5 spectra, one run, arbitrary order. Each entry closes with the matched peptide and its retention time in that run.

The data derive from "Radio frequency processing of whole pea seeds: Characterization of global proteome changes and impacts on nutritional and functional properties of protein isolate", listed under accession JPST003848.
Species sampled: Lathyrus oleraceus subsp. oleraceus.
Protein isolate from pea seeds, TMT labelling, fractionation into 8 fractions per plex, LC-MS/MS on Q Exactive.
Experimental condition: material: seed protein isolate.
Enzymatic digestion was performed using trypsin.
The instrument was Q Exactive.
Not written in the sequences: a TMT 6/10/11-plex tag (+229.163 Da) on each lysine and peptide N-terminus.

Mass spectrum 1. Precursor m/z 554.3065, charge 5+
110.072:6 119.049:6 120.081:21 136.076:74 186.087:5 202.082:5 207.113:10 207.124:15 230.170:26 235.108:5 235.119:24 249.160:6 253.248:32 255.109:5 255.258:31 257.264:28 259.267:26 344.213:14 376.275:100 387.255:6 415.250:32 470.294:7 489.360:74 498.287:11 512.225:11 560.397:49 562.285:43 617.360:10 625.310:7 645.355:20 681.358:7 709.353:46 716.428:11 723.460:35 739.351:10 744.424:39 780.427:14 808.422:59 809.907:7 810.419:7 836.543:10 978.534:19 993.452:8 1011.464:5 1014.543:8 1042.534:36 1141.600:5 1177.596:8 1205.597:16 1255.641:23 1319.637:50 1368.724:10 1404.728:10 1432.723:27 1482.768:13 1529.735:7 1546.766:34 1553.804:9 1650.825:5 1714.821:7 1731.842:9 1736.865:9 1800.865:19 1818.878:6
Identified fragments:
y1	376.275
y2	489.360
y3	560.397
y4	723.460
y5	836.543
b1	344.213
b2	415.250
b3	562.285
b4	709.353
b5	808.422
b7	1042.534
b8	1205.597
b9	1319.637
b10	1432.723
b11	1546.766
b13	1731.842
b14	1818.878
y11-NH3++	716.428
b3-CH4SO	498.287
b4-CH4SO	645.355
b5-CH4SO	744.424
b7-CH4SO	978.534
b8-CH4SO	1141.600
b9-CH4SO	1255.641
b10-CH4SO	1368.724
b11-CH4SO	1482.768
b11-NH3	1529.735
b12-CH4SO	1553.804
b13-NH3	1714.821
b14-H2O	1800.865
a2	387.255
a4	681.358
a5	780.427
a7	1014.543
a8	1177.596
a10	1404.728
internal NA	186.087
internal NS	202.082
internal YA-CO	207.113
internal PH-CO	207.124
internal YA	235.108
internal PH	235.119
internal PHYN	512.225
internal PHYNL	625.310
internal PHYNLN	739.351
immonium H	110.072
immonium F	120.081
immonium Y	136.076
whole tag	230.170
Candidates, best first:
1. NAM[+15.9949]FVPHYNLNANSIIYALK [firm, 99%]
tR = 73.4 min

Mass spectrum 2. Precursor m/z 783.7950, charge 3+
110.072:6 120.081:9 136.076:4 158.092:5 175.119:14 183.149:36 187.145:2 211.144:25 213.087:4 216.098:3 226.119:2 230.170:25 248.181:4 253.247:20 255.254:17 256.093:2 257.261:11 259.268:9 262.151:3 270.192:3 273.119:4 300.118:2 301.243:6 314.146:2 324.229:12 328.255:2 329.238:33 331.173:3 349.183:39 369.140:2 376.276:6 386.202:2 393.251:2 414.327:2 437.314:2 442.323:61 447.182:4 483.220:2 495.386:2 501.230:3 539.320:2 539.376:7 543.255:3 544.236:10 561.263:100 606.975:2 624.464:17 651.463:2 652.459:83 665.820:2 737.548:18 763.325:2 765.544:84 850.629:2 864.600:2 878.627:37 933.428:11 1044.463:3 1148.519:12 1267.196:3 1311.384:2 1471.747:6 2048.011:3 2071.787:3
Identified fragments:
y1	175.119
y2	262.151
y3	349.183
y5	561.263
y7	763.325
y9	933.428
y11	1148.519
y14	1471.747
b1	329.238
b2	442.323
b3	539.376
b4	652.459
b5	765.544
b6	878.627
y1-NH3	158.092
y3-H2O	331.173
y4-NH3	447.182
y5-H2O	543.255
y5-NH3	544.236
y10-NH3	1044.463
a1	301.243
a2	414.327
a4	624.464
a5	737.548
a6	850.629
internal LP-CO	183.149
internal LP	211.144
internal DP	213.087
internal SQ	216.098
internal SQG	273.119
internal SDP	300.118
internal LPL	324.229
internal LSQG	386.202
internal LPLI	437.314
internal PILSQ	539.320
whole tag	230.170
Candidates, best first:
1. VLPLIIPILSQGLSDPDSSR [firm, 99%]
tR = 102.5 min

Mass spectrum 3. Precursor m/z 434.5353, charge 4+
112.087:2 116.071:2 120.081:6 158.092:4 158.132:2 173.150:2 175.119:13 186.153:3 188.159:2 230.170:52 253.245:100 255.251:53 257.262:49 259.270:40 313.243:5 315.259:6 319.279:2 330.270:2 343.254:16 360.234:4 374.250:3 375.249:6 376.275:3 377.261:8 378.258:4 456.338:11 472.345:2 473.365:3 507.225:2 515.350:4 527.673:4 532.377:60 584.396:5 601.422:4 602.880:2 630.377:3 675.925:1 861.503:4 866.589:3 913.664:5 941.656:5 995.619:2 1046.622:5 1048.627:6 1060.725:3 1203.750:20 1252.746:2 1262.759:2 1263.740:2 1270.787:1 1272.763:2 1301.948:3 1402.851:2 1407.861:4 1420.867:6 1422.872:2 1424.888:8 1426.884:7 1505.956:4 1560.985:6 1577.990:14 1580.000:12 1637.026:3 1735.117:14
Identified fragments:
y1	175.119
y2	532.377
b1	343.254
b2	456.338
b3	584.396
b4	941.656
b6	1203.750
y1-NH3	158.092
y2-NH3	515.350
y3-NH3	630.377
y6-NH3	1262.759
a1	315.259
a4	913.664
precursor	1735.117
immonium R-NH3	112.087
immonium F	120.081
whole tag	230.170
Candidates, best first:
1. LLQKFDKR [firm, 99%]
tR = 45.9 min

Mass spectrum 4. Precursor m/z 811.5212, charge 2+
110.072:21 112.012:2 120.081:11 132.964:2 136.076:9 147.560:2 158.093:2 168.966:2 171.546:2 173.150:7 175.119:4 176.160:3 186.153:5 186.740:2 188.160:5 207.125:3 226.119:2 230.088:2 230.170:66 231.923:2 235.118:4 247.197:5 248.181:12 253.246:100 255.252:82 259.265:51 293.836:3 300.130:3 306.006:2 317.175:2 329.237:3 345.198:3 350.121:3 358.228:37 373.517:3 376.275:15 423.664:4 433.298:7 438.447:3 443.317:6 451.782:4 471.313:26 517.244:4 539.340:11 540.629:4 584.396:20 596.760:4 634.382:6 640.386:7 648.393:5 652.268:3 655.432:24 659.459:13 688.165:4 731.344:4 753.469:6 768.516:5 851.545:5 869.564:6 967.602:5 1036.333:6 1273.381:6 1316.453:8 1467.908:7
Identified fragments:
y1	376.275
y2	539.340
y3	640.386
y4	753.469
y6	967.602
b1	358.228
b2	471.313
b3	584.396
b4	655.432
b5	768.516
b6	869.564
a2	443.317
immonium Y	136.076
whole tag	230.170
Candidates, best first:
1. QILALTLTYK [firm, 99%]
tR = 72.5 min

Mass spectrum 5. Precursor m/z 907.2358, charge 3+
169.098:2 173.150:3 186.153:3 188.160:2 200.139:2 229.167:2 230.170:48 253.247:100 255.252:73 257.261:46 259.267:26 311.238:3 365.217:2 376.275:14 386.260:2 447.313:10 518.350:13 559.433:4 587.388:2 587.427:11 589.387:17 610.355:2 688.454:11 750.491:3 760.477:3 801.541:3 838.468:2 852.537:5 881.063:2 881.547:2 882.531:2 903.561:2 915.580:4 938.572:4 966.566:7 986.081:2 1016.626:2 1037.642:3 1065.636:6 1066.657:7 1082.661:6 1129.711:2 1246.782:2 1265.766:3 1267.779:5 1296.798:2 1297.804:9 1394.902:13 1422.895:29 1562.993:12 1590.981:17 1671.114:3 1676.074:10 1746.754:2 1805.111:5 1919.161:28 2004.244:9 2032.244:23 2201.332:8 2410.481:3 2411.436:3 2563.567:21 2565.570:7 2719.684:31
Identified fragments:
y1	376.275
y2	447.313
y3	518.350
y4	589.387
y5	688.454
y6	801.541
y7	915.580
y8	1016.626
y9	1129.711
y11	1297.804
b1	587.427
b2	750.491
b4	966.566
b5	1065.636
b6	1422.895
b7++	760.477
b8	1590.981
b9++	852.537
b10	1805.111
b11	1919.161
b12	2032.244
a1	559.433
a4	938.572
a5	1037.642
a6	1394.902
a8	1562.993
a12	2004.244
precursor	2719.684
internal PALTNL	610.355
whole tag	230.170
Candidates, best first:
1. KYSEVKPALTNLVAAAK [firm, 99%]
tR = 62.9 min